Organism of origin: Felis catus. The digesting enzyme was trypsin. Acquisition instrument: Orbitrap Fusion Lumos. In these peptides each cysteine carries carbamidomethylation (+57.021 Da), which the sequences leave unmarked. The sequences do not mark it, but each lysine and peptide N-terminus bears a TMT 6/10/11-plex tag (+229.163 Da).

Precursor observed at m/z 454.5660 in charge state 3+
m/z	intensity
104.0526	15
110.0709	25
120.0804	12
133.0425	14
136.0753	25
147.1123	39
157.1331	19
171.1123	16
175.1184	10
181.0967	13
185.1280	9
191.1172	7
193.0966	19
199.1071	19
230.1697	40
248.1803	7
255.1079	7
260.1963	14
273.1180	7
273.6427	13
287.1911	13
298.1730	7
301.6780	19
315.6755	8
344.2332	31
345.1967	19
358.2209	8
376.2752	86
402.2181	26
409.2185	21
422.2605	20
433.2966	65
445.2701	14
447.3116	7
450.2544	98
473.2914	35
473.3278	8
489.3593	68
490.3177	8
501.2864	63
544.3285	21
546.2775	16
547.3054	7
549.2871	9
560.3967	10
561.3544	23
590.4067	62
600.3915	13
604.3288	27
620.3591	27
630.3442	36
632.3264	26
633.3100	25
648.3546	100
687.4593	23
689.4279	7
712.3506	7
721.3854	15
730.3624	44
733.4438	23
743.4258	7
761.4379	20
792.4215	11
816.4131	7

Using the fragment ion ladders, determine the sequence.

The neutral mass of the precursor (m/z 454.5660, 3+) is 1360.676 Da.

Take water plus a proton (19.018) as the start and read the y series from the C-terminus:
y1 175.1184: +156.1006 = R
y3 409.2185: +234.1001 = a gap, perhaps A + Y, or F + S, or H + P
y4 546.2775: +137.0590 = H
y5 633.3100: +87.0325 = S
y6 730.3624: +97.0524 = P
Final y -> MH+: 631.32 = a gap, not read here

The b-ion series, read from the N-terminus, with a start of 1.007 (one proton):
b1 345.1967: +344.1894 = a gap consistent with D, after taking off the terminal +229.16
b2 402.2181: +57.0214 = G
b3 501.2864: +99.0683 = V
b4 632.3264: +131.0400 = M
b6 816.4131: +184.0867 = a gap, perhaps P + S

Combined: [344.1894 Da]GVMPSH[234.1001 Da]R. These steps give only the mass of each gap.

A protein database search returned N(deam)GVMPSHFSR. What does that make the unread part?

Gap 344.1894 -> (tmt)-N(deam) (344.190)
Gap 234.1001 -> FS (234.100)
Total: 1360.676 Da calculated, 1360.676 Da from the precursor.

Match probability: 0.99
Fragment annotation: 104.0526 immonium M; 110.0709 immonium H; 120.0804 immonium F; 175.1184 y1; 230.1697 tag ion; 273.6427 y4++; 345.1967 b1; 402.2181 b2; 409.2185 y3; 473.2914 a3; 501.2864 b3; 546.2775 y4; 604.3288 a4; 632.3264 b4; 633.3100 y5; 712.3506 b5-NH3; 730.3624 y6; 816.4131 b6